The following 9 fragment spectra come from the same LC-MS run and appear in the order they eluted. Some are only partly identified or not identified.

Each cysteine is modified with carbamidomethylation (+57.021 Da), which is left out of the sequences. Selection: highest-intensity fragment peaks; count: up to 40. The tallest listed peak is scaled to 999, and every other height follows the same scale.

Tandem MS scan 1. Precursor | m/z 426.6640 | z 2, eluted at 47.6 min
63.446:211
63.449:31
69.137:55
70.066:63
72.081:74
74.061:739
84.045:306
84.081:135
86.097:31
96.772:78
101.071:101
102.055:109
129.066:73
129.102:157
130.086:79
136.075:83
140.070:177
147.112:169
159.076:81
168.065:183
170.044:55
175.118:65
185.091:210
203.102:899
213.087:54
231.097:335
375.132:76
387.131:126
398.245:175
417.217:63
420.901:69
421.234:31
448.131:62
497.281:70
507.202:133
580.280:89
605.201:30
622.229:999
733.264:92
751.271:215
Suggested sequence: none found

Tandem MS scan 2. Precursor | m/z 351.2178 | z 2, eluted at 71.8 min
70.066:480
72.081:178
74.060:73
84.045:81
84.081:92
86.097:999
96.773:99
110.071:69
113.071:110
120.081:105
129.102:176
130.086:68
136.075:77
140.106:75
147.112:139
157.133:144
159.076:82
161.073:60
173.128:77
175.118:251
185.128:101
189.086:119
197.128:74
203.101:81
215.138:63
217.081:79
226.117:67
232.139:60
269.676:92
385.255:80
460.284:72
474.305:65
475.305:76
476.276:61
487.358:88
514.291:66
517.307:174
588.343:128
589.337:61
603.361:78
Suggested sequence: LTAAGIR, probability 30%
Explained peaks: y1 = 175.118; y6 = 588.343; b2 = 215.138; b2-H2O = 197.128; immonium T = 74.060; immonium L/I = 86.097

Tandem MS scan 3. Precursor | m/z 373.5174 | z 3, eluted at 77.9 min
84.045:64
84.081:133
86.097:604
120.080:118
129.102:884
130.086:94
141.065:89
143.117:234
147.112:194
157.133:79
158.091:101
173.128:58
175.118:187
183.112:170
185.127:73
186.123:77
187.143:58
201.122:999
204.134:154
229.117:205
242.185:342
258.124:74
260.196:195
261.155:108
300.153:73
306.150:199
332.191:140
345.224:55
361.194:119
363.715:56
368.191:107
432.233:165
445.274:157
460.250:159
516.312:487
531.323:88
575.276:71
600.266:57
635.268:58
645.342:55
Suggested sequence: no peptide assigned

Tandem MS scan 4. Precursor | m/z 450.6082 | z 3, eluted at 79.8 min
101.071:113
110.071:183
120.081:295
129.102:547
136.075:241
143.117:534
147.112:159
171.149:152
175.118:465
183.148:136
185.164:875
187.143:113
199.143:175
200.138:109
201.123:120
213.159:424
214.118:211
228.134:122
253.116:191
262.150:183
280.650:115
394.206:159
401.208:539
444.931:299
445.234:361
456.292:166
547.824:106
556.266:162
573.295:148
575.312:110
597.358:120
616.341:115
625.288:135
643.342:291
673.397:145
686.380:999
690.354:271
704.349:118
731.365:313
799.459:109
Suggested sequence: RVTVPLAQRPGR, probability 75%
Explained peaks: y1 = 175.118; y10²⁺ = 547.824; y11²⁺ = 597.358; b4 = 456.292; b2-NH3²⁺ = 120.081; prec-NH3³⁺ = 444.931; immonium Q = 101.071

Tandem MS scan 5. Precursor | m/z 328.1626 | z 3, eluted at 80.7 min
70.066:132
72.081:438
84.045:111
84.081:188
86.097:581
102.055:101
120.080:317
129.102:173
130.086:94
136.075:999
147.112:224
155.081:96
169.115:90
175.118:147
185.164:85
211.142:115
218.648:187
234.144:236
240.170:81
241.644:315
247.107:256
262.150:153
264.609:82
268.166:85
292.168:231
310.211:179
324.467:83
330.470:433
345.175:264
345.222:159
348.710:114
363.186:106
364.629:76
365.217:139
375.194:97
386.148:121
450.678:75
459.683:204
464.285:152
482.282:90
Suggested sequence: unassigned

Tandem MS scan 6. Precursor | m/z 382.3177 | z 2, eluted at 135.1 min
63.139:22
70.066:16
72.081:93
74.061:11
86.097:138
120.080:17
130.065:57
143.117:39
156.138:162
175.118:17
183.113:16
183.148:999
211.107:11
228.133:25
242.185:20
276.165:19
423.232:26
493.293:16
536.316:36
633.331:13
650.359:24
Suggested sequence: unassigned

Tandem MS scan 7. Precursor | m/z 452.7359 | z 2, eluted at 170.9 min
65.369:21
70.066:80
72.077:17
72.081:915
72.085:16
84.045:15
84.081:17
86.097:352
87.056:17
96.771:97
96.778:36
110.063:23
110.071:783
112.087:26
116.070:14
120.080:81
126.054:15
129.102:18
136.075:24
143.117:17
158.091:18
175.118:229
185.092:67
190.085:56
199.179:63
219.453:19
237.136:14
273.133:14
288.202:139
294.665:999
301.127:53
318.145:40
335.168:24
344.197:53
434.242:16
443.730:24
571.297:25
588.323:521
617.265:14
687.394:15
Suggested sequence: no reliable match

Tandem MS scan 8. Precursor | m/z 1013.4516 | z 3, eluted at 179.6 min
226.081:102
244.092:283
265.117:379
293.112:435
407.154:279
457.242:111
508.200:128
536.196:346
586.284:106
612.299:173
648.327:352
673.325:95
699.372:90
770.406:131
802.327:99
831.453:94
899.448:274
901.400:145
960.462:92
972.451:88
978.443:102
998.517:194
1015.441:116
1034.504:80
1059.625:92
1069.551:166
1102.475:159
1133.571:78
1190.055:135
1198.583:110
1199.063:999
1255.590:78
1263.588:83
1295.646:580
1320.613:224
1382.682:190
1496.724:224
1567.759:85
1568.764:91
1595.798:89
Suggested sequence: no confident match

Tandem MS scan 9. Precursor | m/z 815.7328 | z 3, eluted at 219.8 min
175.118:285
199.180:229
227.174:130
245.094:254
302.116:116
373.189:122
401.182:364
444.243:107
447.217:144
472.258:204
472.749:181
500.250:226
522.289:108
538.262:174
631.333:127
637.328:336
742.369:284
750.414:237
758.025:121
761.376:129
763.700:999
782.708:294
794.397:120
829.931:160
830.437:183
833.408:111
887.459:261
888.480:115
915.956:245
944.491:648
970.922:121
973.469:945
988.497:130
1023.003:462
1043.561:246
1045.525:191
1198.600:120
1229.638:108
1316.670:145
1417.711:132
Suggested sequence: no confident match

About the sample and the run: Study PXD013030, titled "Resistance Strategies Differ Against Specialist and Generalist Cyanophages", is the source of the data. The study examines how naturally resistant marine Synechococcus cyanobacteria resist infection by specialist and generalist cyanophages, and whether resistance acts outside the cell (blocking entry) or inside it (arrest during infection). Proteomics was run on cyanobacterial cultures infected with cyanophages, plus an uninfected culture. Conditions of this sample: organism: Synechococcus; treatment: cyanophage infection. Digestion protease: trypsin. Acquisition details: instrument Q Exactive, fragmentation HCD.